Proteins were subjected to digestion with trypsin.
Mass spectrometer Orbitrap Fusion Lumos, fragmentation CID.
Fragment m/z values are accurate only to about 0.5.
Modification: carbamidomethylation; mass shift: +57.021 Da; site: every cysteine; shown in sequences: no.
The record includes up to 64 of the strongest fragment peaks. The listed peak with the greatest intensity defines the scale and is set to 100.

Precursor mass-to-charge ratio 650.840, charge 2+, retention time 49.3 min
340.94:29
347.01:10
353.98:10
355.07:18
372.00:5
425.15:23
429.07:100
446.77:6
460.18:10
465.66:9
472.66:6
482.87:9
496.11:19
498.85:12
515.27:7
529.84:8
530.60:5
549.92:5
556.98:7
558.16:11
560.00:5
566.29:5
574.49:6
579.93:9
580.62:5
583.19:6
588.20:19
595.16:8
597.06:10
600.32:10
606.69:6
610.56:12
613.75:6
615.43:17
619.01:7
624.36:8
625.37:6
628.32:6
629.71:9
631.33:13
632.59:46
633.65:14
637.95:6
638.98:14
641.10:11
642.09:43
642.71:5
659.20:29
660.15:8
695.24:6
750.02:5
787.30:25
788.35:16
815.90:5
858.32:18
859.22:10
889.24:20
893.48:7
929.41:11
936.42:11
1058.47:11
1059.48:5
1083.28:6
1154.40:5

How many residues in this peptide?
Number of residues: 12.

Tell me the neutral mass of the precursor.
The value is 1299.665 Da, the product of (m/z − 1.00728) and 2.

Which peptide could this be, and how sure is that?
1. ELEAAQAQLEAK [99%]

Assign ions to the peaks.
347.01 is y3, 353.98 is b3-H2O, 372.00 is b3, 425.15 is b4-H2O, 460.18 is y4, 496.11 is b5-H2O, 529.84 is y10^2, 588.20 is y5, 659.20 is y6, 660.15 is y6 iso1, 695.24 is b7-H2O, 787.30 is y7, 788.35 is y7 iso1, 858.32 is y8, 859.22 is y8 iso1, 929.41 is y9, 936.42 is b9-H2O, 1058.47 is y10, 1059.48 is y10 iso1, 1083.28 is b10

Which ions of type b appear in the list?
b3 and b10.